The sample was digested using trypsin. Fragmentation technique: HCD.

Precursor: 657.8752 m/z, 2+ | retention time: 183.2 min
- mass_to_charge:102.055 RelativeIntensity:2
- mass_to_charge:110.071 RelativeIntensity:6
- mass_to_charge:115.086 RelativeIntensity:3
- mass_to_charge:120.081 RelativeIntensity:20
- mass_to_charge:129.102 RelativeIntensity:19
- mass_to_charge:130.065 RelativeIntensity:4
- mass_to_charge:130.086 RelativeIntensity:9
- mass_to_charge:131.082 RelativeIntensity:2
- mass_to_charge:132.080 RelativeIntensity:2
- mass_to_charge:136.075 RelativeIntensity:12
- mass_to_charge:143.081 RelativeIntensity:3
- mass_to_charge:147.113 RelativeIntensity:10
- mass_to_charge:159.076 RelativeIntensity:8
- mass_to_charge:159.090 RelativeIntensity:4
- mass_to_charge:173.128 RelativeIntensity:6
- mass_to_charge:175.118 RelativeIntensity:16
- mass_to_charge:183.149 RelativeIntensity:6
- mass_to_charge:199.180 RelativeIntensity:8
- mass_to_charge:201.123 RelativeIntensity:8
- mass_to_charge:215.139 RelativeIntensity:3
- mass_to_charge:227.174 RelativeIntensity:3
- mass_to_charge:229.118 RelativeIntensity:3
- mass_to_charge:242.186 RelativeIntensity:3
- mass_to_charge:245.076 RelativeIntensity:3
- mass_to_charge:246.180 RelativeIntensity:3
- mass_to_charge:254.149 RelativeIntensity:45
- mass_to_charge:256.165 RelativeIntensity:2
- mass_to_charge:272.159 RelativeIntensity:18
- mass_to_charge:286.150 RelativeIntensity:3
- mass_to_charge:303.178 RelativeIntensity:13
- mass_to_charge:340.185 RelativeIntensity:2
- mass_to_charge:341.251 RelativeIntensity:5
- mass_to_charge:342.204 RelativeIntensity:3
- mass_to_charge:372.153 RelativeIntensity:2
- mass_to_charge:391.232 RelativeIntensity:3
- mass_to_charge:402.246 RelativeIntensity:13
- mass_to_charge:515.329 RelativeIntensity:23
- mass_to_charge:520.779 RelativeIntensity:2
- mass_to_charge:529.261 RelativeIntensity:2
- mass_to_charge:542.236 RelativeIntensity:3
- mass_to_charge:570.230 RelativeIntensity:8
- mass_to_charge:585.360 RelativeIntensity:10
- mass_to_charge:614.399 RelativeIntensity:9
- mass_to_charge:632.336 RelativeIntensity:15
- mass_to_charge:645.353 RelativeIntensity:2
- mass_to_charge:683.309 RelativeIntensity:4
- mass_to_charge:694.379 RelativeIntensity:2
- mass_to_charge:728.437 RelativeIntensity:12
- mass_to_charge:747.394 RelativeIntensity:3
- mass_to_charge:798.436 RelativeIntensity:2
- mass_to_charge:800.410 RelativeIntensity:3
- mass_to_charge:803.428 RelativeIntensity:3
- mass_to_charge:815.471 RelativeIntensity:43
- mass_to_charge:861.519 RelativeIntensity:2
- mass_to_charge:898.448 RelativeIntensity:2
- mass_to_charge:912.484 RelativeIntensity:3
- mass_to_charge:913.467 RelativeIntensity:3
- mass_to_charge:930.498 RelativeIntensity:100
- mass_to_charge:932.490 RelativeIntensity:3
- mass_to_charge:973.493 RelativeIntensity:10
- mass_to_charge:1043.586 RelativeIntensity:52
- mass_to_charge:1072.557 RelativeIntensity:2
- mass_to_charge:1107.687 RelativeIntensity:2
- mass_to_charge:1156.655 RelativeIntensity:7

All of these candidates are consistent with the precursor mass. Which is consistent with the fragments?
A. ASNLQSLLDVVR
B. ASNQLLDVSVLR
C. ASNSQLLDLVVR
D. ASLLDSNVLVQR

The answer is D. b and y ions that find a matching peak: 3 for A, 3 for B, 3 for C and 13 for D.

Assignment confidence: 99%
Identified fragments:
* 131.082 = a2
* 159.076 = b2
* 173.128 = internal-SL-CO
* 175.118 = y1
* 199.180 = internal-LL-CO
* 201.123 = internal-SL
* 227.174 = internal-LL
* 229.118 = internal-LD
* 254.149 = b3-H2O
* 272.159 = b3
* 286.150 = y2-NH3
* 303.178 = y2
* 342.204 = internal-LLD
* 402.246 = y3
* 515.329 = y4
* 614.399 = y5
* 728.437 = y6
* 798.436 = y7-NH3
* 800.410 = b8
* 815.471 = y7
* 912.484 = y8-H2O
* 913.467 = y8-NH3
* 930.498 = y8
* 1043.586 = y9
* 1156.655 = y10